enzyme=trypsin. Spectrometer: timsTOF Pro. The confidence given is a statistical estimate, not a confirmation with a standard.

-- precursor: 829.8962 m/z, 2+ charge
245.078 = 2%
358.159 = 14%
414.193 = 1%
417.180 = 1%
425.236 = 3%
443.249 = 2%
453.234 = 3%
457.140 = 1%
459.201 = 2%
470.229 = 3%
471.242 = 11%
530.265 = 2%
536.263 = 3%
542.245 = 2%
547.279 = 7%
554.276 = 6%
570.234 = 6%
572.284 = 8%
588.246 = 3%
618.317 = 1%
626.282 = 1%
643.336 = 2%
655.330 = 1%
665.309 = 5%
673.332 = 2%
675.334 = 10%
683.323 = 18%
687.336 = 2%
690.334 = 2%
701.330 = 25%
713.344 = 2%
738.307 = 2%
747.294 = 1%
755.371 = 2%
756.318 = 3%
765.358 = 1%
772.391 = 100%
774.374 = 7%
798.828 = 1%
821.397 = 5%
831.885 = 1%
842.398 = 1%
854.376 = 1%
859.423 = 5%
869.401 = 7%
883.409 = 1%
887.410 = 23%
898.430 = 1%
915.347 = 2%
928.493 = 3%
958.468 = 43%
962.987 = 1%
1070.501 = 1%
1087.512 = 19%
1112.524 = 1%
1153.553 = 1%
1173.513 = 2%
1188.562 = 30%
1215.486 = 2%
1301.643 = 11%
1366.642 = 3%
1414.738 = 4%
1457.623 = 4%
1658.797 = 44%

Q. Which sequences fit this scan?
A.
1) EDIITEWPGAGNQTK	0.99

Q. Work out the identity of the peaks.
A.
245.08: b2
358.16: b3
443.25: a4
453.23: b4-H2O
471.24: b4
547.28: y5
554.28: b5-H2O
572.28: b5
618.32: y6
673.33: a6
675.33: y7
683.32: b6-H2O
701.33: b6
755.37: y8-NH3
772.39: y8
869.40: b7-H2O
887.41: b7
958.47: y9
1087.51: y10
1112.52: b10
1188.56: y11
1301.64: y12
1414.74: y13
1658.80: parent

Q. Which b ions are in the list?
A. b2, b3, b4, b5, b6, b7 and b10.

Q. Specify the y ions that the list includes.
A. y5, y6, y7, y8, y9, y10, y11, y12 and y13.